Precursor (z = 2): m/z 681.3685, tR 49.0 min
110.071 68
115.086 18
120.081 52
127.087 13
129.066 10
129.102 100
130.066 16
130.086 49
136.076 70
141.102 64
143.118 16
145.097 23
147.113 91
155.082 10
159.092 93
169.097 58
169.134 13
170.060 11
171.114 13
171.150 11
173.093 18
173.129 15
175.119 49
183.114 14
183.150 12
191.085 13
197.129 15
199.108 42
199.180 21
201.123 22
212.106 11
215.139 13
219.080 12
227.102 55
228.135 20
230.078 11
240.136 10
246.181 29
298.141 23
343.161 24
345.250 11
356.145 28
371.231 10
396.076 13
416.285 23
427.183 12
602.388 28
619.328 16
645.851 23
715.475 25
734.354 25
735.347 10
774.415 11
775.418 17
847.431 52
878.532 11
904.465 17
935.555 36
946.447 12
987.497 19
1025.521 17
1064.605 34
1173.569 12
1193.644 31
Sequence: APEEGYLSVAVVK, probability 99%
Mods: none; Formula: C62H100N14O20; Calculated monoisotopic mass: 1360.7238 Da; Precursor mass error: -1.0 ppm; Share of listed intensity explained: 45%; Measured neutral mass: 1360.722 Da; Order not fixed by the main ion series: S8-V9
Ion assignments: y(1)-H2O 129.102; y(1)-NH3 130.086; imm(Y) 136.076; a(2) 141.102; y(1) 147.113; b(2) 169.097; y(2) 246.181; b(3) 298.141; y(3) 345.250; internal-PEE 356.145; internal-LSVA 371.231; y(4) 416.285; b(4) 427.183; y(6) 602.388; y(12)++ 645.851; y(7) 715.475; y(8) 878.532; y(9) 935.555; b(9) 946.447; y(10) 1064.605; y(11) 1193.644

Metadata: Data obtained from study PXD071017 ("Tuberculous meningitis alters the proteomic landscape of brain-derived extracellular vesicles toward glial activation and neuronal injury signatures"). The sample derives from Oryctolagus cuniculus. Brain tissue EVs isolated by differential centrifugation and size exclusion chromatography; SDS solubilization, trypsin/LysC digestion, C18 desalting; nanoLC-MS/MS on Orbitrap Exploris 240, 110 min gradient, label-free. Sample details: material: brain-derived extracellular vesicles. Protease for the digest: trypsin. These spectra were measured on Orbitrap Exploris 240.